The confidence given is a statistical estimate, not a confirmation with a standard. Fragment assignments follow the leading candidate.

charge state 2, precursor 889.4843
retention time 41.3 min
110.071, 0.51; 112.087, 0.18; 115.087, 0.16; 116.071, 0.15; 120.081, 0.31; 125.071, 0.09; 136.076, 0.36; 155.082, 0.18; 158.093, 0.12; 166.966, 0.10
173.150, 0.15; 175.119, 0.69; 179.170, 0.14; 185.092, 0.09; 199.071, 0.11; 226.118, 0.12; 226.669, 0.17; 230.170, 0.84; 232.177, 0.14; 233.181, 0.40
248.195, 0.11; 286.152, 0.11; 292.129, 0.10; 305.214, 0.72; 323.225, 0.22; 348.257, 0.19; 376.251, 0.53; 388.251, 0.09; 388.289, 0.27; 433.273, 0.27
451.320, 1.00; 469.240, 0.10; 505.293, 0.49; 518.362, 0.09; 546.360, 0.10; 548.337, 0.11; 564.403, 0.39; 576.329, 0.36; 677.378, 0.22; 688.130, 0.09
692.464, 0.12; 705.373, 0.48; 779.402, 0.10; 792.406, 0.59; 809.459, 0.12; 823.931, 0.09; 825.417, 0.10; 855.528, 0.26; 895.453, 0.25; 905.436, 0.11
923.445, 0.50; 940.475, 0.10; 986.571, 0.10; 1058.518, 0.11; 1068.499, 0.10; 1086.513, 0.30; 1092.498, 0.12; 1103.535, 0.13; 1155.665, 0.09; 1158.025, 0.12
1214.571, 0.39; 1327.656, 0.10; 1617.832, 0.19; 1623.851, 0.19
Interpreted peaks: 451.320: y1 +K(+304.21), 564.403: y2 +I, 692.464: y3 +Q, 855.528: y4 +Y, 986.571: y5 +M, 376.251: b1 +(+304.21)-A, 505.293: b2 +E, 576.329: b3 +A, 705.373: b4 +E, 792.406: b5 +S, 923.445: b6 +M, 1086.513: b7 +Y, 1214.571: b8 +Q, 1327.656: b9 +I, 905.436: b6-H2O, 1068.499: b7-H2O, 348.257: a1, 548.337: a3, 677.378: a4, 895.453: a6, 1058.518: a7, 292.129: int(YQ), 136.076: immonium Y, 305.214: whole tag
Best hit: (+304.21)-AEAESMYQIK(+304.21)
Confidence: confident, 99%
Elemental formula: C66[13C]14H130N14[15N]4O24S
Calculated mass: 1776.9577 Da
Precursor error: -2.1 ppm
Share of listed intensity explained: 51%
Precursor neutral mass: 1776.954 Da

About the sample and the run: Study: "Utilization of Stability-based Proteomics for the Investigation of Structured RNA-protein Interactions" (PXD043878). The sample was sourced from Homo sapiens. Recorded for this sample: strain: LNCaP; material: nuclear lysate. The peptides result from digestion with trypsin. Spectra were recorded on Orbitrap Exploris 480 using HCD fragmentation.